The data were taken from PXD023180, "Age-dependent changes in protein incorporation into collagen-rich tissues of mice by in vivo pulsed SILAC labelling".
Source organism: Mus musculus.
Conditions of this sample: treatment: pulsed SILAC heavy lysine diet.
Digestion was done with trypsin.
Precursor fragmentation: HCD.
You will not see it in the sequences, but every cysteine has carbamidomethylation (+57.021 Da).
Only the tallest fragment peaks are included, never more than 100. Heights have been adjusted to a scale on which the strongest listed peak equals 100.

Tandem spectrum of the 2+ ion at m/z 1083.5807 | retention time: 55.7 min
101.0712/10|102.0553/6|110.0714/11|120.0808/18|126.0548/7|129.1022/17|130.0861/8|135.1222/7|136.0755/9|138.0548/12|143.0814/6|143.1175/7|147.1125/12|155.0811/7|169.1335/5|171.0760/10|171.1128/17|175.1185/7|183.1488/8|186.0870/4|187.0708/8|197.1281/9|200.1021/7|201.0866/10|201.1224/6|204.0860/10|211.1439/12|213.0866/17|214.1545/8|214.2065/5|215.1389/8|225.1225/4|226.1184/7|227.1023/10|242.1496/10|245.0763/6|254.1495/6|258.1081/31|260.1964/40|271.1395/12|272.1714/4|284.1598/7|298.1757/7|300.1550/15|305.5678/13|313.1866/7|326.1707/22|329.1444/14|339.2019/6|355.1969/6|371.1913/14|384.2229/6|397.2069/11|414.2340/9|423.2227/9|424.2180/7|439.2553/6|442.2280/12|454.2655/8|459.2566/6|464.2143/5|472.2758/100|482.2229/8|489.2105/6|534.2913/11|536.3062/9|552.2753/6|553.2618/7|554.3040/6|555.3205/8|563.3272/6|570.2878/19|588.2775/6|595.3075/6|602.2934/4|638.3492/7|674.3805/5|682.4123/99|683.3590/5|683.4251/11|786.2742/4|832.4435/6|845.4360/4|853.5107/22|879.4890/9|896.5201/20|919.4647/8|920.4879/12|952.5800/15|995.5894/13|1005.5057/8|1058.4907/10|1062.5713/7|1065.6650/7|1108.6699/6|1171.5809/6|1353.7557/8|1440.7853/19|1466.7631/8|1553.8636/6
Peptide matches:
- LGEAAQLSCQIVGR(cit)PLPDIK | fairly high, 90%
Modified residues: citrullination on R14
Molecular formula: C94H160N26O30S
Monoisotopic mass: 2165.1514 Da
Error: -2.1 ppm
Intensity explained: 53%
Cleavages seen: 12 of 19
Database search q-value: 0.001
Source protein: Titin (Ttn, A2ASS6)
Position in protein: 32335-32354
Species: Mus musculus
Stretches of unproven order: L1-G2, L7-Q10, G13-R14, P15-L16, P17-D18
Peak assignments:
101.0712,imm. Q
102.0553,imm. E
129.1022,y1-H2O
130.0861,y1-NH3
143.1175,a2
147.1125,y1
171.1128,b2
258.1081,internal-GEA
260.1964,y2
271.1395,internal-AAQ
300.1550,b3
313.1866,internal-AQL
326.1707,internal-LPD
329.1444,internal-GEAA
371.1913,b4
384.2229,internal-AAQL
414.2340,a5
423.2227,internal-PLPD
424.2180,b5-H2O
439.2553,internal-LPDI
442.2280,b5
454.2655,y4-H2O
472.2758,y4
489.2105,internal-QLSC
536.3062,internal-PLPDI
552.2753,b6-H2O
553.2618,b6-NH3
570.2878,b6
682.4123,y6
879.4890,y8-NH3
896.5201,y8
995.5894,y9
1058.4907,b10
1108.6699,y10
1171.5809,b11